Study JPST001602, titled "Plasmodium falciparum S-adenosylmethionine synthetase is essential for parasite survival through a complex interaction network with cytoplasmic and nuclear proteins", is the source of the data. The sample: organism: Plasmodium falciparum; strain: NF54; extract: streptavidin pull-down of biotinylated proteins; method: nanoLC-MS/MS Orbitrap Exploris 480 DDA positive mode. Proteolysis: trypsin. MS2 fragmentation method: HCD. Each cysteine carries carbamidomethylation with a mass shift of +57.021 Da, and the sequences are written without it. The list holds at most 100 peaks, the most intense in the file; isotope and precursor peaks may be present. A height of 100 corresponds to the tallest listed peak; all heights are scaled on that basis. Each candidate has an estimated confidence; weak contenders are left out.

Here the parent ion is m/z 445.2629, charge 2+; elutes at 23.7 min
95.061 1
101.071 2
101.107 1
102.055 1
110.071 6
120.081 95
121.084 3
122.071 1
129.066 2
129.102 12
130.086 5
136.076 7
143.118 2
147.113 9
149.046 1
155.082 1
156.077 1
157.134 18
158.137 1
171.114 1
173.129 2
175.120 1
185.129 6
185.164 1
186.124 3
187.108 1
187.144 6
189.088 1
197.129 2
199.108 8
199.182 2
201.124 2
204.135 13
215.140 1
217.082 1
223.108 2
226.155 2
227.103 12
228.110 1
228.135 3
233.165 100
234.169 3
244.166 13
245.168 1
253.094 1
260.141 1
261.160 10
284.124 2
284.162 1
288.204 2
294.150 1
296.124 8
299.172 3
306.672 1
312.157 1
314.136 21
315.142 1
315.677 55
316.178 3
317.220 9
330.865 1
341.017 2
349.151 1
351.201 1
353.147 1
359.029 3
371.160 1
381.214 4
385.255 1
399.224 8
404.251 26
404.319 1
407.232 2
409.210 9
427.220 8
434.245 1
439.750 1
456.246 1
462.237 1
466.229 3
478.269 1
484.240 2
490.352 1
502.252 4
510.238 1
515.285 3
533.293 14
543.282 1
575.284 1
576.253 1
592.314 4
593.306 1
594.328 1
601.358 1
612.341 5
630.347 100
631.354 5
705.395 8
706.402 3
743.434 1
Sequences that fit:
1) ALLNAYPK: 90%
Mods: none
Formula: C42H68N10O11
Calculated monoisotopic mass: 888.5069 Da
Bond coverage: 6 of 7
Precursor neutral mass: 888.511 Da
Order taken from the database: A1-L2
Ion assignments: y1 (147.113), y2 (244.166), y3 (407.232), y4 (478.269), y5 (592.314), y6 (705.395), b2 (185.129), y1-H2O (129.102), y1-NH3 (130.086), y2-H2O (226.155), y5-NH3 (575.284), a2 (157.134), imm(K) (101.107), imm(Y) (136.076), a2 iso1 (158.137), y2 iso1 (245.168), y6 iso1 (706.402)